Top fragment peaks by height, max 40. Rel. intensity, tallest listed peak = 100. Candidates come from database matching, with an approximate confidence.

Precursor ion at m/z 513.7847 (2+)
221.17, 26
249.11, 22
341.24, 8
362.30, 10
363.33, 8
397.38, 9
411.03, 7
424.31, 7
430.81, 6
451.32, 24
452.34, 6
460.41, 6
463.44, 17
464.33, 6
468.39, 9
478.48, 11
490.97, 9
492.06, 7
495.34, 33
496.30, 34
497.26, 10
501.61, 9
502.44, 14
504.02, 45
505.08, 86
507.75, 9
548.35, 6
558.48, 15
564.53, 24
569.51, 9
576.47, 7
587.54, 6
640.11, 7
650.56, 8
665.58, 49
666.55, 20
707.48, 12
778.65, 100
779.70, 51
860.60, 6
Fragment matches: 451.32 = y3 +FER | 564.53 = y4 +I | 665.58 = y5 +T | 778.65 = y6 +L | 249.11 = b2 +TF | 362.30 = b3 +L | 463.44 = b4 +T | 576.47 = b5 +I | 558.48 = b5-H2O | 221.17 = a2 | 505.08 = parent-H2O++ | 452.34 = y3 iso1 | 464.33 = b4 iso1 | 666.55 = y5 iso1 | 779.70 = y6 iso1
Peptide candidates:
- TFLTIFER (firm)
Elemental formula: C49H75N11O13; Monoisotopic mass: 1025.5546 Da; Mass error: +0.3 ppm; Matched intensity: 61%; Cleavages seen: 4 of 7; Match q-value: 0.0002; Measured neutral mass: 1025.555 Da; Stretches of unproven order: T1-F2, F6-R8

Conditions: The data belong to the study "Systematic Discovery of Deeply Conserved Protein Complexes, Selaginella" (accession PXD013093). Origin (species): Selaginella moellendorffii. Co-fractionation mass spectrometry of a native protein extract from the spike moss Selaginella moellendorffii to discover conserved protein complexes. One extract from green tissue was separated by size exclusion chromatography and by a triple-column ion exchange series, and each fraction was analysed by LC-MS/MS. Enzymatic digestion was performed using trypsin. What were the spectra measured on? Orbitrap Fusion Lumos. Fragments were measured at unit resolution, so match them within 0.5 m/z.